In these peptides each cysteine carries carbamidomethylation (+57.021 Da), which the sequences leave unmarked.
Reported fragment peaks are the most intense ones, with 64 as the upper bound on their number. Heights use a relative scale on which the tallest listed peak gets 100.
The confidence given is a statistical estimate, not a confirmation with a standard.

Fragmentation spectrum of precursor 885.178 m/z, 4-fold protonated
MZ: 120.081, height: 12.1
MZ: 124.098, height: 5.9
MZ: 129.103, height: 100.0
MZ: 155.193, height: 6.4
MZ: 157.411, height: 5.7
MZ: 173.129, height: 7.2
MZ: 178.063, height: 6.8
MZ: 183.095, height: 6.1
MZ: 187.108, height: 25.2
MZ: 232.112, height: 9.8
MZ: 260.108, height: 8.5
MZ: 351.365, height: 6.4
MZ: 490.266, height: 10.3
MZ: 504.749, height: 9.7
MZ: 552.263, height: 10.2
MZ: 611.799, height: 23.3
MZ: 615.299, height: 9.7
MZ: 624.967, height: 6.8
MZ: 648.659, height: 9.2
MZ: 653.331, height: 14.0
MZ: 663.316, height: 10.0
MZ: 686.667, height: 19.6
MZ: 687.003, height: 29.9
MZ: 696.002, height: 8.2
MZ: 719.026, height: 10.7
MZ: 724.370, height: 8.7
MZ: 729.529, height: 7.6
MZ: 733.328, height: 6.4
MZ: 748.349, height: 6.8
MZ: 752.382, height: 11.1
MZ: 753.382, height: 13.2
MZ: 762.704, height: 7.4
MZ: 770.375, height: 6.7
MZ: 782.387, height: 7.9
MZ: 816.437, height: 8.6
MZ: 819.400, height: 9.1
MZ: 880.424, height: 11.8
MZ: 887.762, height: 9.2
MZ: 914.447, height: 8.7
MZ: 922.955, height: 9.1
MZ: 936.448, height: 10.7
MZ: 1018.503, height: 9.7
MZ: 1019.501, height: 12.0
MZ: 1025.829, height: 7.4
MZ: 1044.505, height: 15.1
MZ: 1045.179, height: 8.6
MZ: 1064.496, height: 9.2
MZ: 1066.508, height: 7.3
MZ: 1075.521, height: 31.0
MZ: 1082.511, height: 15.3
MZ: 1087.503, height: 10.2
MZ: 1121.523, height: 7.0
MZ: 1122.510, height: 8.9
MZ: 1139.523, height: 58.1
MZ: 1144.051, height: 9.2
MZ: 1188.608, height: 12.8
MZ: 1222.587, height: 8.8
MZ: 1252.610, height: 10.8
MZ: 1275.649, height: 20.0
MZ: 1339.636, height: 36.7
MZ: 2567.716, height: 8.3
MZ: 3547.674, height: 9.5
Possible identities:
* DVKFFENRAN(+0.98)GQSKGFCVISLGSDQSIRM(+15.99)VM: 80%
Fragment ions: 120.081 is imm(F) | 187.108 is a2 | 490.266 is b4 | 552.263 is y4 | 611.799 is b10^2 | 696.002 is b18^3 | 752.382 is y6 | 762.704 is b20^3 | 816.437 is y7-64 | 819.400 is b22^3 | 880.424 is b7 | 1018.503 is b8-18 | 1019.501 is b8-17 | 1064.496 is y9-18 | 1075.521 is y10-64 | 1082.511 is y9 | 1121.523 is y10-18 | 1122.510 is y10-17 | 1139.523 is y10 | 1188.608 is y11-64 | 1222.587 is b10 | 1252.610 is y11 | 1275.649 is y12-64 | 1339.636 is y12

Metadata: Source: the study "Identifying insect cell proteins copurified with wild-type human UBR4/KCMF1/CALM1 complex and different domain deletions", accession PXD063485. Species of origin: Trichoplusia ni. Sample details: strain: High Five cells; material: purified recombinant human UBR4/KCMF1/CALM1 complex with copurified insect proteins; extract: HisTrap affinity and size-exclusion purification. Digestion enzyme: Asp-N. The measurements used Orbitrap Exploris 480 as the mass spectrometer and HCD for fragmentation.